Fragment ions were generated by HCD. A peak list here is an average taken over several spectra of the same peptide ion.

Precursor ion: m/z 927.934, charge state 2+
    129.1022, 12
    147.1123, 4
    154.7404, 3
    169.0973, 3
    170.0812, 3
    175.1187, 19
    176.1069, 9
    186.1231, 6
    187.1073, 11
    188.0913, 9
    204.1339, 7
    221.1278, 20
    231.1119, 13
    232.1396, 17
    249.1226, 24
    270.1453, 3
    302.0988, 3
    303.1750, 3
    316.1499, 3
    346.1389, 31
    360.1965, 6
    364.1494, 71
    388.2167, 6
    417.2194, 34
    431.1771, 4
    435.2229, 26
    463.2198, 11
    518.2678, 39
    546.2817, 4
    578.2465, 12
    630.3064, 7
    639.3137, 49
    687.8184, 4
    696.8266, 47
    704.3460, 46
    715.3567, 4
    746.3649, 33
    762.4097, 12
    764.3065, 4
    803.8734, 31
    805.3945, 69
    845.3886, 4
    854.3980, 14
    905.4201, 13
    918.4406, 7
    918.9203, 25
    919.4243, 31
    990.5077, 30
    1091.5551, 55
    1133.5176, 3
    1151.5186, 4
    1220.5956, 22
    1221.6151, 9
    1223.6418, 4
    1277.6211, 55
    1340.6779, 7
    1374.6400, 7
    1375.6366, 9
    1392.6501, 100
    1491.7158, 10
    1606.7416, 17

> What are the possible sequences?
FTDVNGETK(+58.01)TWTGQGR
P(correct): 99%
Lower-ranked matches: nothing close

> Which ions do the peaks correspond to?
y1 (175.1187) | y2 (232.1396) | y3 (360.1965) | y4 (417.2194) | y5 (518.2678) | y6 (704.3460) | y7 (805.3945) | y12 (1392.6501) | y12^2 (696.8266) | y13 (1491.7158) | y13^2 (746.3649) | y14 (1606.7416) | y14^2 (803.8734) | y15^2 (854.3980) | b2 (249.1226) | b3 (364.1494) | b4 (463.2198) | b10 (1151.5186) | y12-18 (1374.6400) | y12-18^2 (687.8184) | y15-18^2 (845.3886) | b2-18 (231.1119) | b3-18 (346.1389) | b10-18 (1133.5176) | a2 (221.1278) | a4 (435.2229) | precursor-18^2 (918.9203) | precursor-17^2 (919.4243) | internal-TDV (316.1499) | y12-18 13C (1375.6366)

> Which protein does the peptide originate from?
DNA-binding protein StpA (stpA, P0ACG1), residues 99 to 114.